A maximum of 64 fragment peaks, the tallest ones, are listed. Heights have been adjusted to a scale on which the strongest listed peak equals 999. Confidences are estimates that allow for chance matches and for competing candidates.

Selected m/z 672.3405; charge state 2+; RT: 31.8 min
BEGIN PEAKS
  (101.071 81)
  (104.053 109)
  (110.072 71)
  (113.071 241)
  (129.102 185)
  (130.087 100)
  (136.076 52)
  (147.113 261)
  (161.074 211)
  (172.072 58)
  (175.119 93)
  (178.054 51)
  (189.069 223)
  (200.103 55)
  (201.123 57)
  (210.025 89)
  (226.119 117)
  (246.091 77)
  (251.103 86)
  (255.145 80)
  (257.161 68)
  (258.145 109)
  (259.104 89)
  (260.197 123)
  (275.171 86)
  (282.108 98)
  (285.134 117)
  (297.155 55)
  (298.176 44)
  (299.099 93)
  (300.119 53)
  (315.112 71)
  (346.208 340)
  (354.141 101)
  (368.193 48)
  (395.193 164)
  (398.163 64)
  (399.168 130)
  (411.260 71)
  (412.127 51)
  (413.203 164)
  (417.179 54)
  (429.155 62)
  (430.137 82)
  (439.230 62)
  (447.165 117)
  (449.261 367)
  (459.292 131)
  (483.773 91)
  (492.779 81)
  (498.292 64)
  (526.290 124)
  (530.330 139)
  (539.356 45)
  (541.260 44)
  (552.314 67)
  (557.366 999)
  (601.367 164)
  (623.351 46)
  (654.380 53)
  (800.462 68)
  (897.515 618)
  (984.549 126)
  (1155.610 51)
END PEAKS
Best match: GMGNSPQAAAIAQK
Confidence: almost certain
Competing matches: none in contention
Modifications: none | Molecular formula: C55H94N18O19S | Monoisotopic mass: 1342.6663 Da | Precursor mass error: +0.1 ppm | Intensity explained: 56% | Bonds covered: 11 of 13 | Protein match: Vinculin (PLOB_00004932, A0ABN8QBZ3) | Organism: Porites lobata | Precursor neutral mass: 1342.666 Da | Stretches of unproven order: G1-M2, Q7-A8
Labelled peaks:
BEGIN PEAKS
  (101.071 81) <imm. Q>
  (104.053 109) <imm. M>
  (110.072 71) <?>
  (113.071 241) <?>
  (129.102 185) <y1-H2O>
  (130.087 100) <y1-NH3>
  (136.076 52) <?>
  (147.113 261) <y1>
  (161.074 211) <a2>
  (172.072 58) <int GN>
  (175.119 93) <?>
  (178.054 51) <?>
  (189.069 223) <b2>
  (200.103 55) <int QA>
  (201.123 57) <?>
  (210.025 89) <?>
  (226.119 117) <int PQ>
  (246.091 77) <b3>
  (251.103 86) <?>
  (255.145 80) <?>
  (257.161 68) <y2-H2O>
  (258.145 109) <y2-NH3>
  (259.104 89) <int GNS>
  (260.197 123) <?>
  (275.171 86) <y2>
  (282.108 98) <?>
  (285.134 117) <?>
  (297.155 55) <int PQA>
  (298.176 44) <?>
  (299.099 93) <?>
  (300.119 53) <?>
  (315.112 71) <?>
  (346.208 340) <y3>
  (354.141 101) <?>
  (368.193 48) <int PQAA>
  (395.193 164) <?>
  (398.163 64) <?>
  (399.168 130) <?>
  (411.260 71) <?>
  (412.127 51) <?>
  (413.203 164) <?>
  (417.179 54) <?>
  (429.155 62) <b5-H2O>
  (430.137 82) <b5-NH3>
  (439.230 62) <int PQAAA>
  (447.165 117) <b5>
  (449.261 367) <y9++>
  (459.292 131) <y4>
  (483.773 91) <y10-H2O++>
  (492.779 81) <y10++>
  (498.292 64) <?>
  (526.290 124) <?>
  (530.330 139) <y5>
  (539.356 45) <?>
  (541.260 44) <?>
  (552.314 67) <int PQAAAI>
  (557.366 999) <?>
  (601.367 164) <y6>
  (623.351 46) <?>
  (654.380 53) <?>
  (800.462 68) <y8>
  (897.515 618) <y9>
  (984.549 126) <y10>
  (1155.610 51) <y12>
END PEAKS

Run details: The sample material stems from Porites lobata. Experimental condition: material: coral fragment; extract: host S9 post-mitochondrial protein fraction, tryptic digest. The sample was digested using trypsin. The fragmentation method was HCD, and the measurements were made on Q Exactive.